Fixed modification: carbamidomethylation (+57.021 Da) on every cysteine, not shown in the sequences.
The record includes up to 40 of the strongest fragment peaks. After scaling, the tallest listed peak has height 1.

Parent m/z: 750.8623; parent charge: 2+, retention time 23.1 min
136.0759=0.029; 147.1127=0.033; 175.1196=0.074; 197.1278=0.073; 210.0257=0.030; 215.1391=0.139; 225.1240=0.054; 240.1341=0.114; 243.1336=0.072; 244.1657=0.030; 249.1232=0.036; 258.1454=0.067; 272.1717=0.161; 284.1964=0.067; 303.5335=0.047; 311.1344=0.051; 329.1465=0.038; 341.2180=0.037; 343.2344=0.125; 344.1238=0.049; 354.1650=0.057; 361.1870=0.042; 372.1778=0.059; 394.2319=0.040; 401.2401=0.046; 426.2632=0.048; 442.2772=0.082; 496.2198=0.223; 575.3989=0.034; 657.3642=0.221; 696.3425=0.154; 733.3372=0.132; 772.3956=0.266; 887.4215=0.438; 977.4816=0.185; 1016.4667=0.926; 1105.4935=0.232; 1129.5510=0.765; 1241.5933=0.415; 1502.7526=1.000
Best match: EIELEDDNTAVPR, probability 99%
Modified residues: none
Molecular formula: C62H101N17O26
Precursor mass error: -0.2 ppm
Bond coverage: 9 of 12
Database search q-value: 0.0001
From protein: Brix domain-containing protein (CHLRE_10g454100v5, A0A2K3DBD9)
Protein positions: 56-68
Observed mass: 1499.710 Da
Order not shown by the fragments: E1-I2, N8-T9, A10-V11
Annotated peaks:
mz,ion
175.1196,y1
197.1278,internal VP
215.1391,a2
225.1240,b2-H2O
243.1336,b2
272.1717,y2
354.1650,b3-H2O
372.1778,b3
442.2772,y4
657.3642,y6
772.3956,y7
887.4215,y8
1016.4667,y9
1129.5510,y10

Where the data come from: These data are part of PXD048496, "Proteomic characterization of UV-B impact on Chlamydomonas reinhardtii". The sample is from Chlamydomonas reinhardtii. Cells disrupted with glass beads; membrane-enriched pellet solubilized in SDS/Laemmli, stacked in NuPAGE gel, in-gel trypsin digestion; nanoLC-MS/MS on a C18 column with 120-min gradient, Q Exactive HF, label-free. Experimental condition: material: cells, membrane-enriched pellet; treatment: control (UV-B blocked); time: 16 h; medium: High Salt Medium. Protein digestion was performed with trypsin. Measurements were performed with Q Exactive HF as the instrument.